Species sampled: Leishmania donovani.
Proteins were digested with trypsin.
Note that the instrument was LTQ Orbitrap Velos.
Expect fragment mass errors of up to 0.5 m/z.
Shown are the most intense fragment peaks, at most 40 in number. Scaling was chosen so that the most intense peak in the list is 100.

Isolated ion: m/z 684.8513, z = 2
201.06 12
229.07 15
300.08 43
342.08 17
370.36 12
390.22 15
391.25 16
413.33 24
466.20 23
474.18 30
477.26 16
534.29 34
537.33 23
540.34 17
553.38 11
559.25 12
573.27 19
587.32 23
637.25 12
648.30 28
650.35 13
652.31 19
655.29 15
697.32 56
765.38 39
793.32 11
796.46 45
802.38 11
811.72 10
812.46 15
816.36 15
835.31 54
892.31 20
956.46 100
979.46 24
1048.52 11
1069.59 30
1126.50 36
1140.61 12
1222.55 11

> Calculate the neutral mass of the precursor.
1367.688 Da [(m/z − 1.00728) × 2].

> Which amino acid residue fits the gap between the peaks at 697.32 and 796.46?
A gap of 99.14 fits valine (V), residue mass 99.07.

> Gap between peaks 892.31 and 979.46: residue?
The distance between the peaks is 87.15, which fits the residue mass of serine (S), 87.03.

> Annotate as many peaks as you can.
390.22 y4, 477.26 y5 +S, 534.29 y6 +G, 697.32 y7 +Y, 796.46 y8 +V, 956.46 y9 +C[Carbamidomethyl], 1069.59 y10 +L, 1140.61 y11 +A, 229.07 b2 +DL, 300.08 b3 +A, 413.33 b4 +L, 573.27 b5 +C[Carbamidomethyl], 835.31 b7 +VY, 892.31 b8 +G, 979.46 b9 +S, 1222.55 b12 +SGV, 1048.52 b10-H2O, 201.06 a2

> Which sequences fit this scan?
{"DLALC[Carbamidomethyl]VYGSSGVK": "99%"}